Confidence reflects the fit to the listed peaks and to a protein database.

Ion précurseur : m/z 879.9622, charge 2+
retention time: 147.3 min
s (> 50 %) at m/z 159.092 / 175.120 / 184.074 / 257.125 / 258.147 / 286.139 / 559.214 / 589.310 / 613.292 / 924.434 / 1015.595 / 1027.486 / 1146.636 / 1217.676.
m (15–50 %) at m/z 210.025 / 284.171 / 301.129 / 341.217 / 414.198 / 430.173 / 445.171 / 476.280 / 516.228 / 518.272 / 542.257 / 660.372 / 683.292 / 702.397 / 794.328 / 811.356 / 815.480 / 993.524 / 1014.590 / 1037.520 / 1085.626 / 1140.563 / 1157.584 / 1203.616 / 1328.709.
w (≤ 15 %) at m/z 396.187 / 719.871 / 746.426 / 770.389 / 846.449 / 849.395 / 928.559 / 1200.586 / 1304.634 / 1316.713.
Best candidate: (+42.01)-SGVQQAMSLLIASFHK (high, 99%)
Modified residues: acetylation on the N-terminus; Monoisotopic mass: 1757.9134 Da; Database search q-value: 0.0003; Taxon: Salmo salar
Peak annotations: y2 284.171, y4 518.272, y5 589.310, y6 702.397, y7 815.480, y8 928.559, y9 1015.595, y10 1146.636, y11 1217.676, b3 286.139, b4 414.198, b5 542.257, b6 613.292, b4-H2O 396.187, a3 258.147, internal QQ 257.125

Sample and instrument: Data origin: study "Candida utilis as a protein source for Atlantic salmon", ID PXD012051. In terms of species, the sample is from Salmo salar. enzyme=trypsin. For these measurements the instrument was Q Exactive.